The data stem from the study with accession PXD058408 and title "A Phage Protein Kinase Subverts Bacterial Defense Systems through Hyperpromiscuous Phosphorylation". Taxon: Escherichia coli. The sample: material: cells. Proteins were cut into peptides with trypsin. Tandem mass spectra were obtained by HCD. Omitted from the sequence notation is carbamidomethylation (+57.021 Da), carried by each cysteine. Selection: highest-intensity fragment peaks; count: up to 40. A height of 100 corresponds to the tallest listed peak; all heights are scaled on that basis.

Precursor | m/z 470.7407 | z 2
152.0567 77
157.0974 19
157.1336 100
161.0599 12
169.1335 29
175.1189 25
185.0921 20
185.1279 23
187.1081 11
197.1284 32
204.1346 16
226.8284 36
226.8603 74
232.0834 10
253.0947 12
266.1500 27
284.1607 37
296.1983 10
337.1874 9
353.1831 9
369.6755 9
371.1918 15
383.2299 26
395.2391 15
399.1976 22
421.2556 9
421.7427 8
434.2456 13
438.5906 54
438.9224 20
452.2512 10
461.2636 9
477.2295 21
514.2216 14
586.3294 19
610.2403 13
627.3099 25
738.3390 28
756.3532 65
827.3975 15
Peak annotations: 157.1336: a2; 185.1279: b2; 369.6755: y6-H2O++; 399.1976: y3; 514.2216: y4; 627.3099: y5; 738.3390: y6-H2O; 756.3532: y6
Best hit: AIELDHDK
Conf.: secure
Chemical formula: C40H65N11O15
Calculated mass: 939.4662 Da
Error: +0.7 ppm
Intensity explained: 29%
Backbone bonds with an ion: 4 of 7
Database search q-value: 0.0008
Taxon: Escherichia coli
Specificity: one end was not made by the enzyme
Stretches of unproven order: A1-I2, H6-K8